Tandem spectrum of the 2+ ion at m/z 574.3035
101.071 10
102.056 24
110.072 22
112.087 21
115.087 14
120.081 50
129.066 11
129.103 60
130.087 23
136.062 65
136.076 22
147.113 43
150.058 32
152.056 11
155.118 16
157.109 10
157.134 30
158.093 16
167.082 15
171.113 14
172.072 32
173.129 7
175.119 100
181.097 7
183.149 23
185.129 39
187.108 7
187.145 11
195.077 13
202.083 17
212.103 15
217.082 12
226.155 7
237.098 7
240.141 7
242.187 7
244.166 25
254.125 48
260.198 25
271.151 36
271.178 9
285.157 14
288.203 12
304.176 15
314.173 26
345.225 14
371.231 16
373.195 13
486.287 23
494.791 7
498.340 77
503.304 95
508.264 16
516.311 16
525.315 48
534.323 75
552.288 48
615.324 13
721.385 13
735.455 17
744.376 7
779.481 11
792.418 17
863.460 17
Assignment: GNLAAATSSLSR
How sure: probable, 90%
Runners-up: -
Elemental formula: C46H82N16O18
Calculated mass: 1146.5993 Da
Error: -6.0 ppm
Backbone bonds with an ion: 5 of 11
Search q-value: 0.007
Protein match: MFS monosaccharide transporter (hgt-1, Q7S0I5)
Organism: Neurospora crassa
Order not fixed by the main ion series: G1-N2, A6-S11
Labelled peaks:
immonium R-NH3: 112.087
y1-H2O: 157.109
y1-NH3: 158.093
b2: 172.072
y1: 175.119
b3: 285.157
y7: 721.385
y8: 792.418
y9: 863.460

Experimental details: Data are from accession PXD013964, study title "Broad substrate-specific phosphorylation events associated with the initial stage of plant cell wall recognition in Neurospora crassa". Sample organism: Neurospora crassa. Protein cleavage by trypsin. The experiment used Q Exactive as its mass spectrometer.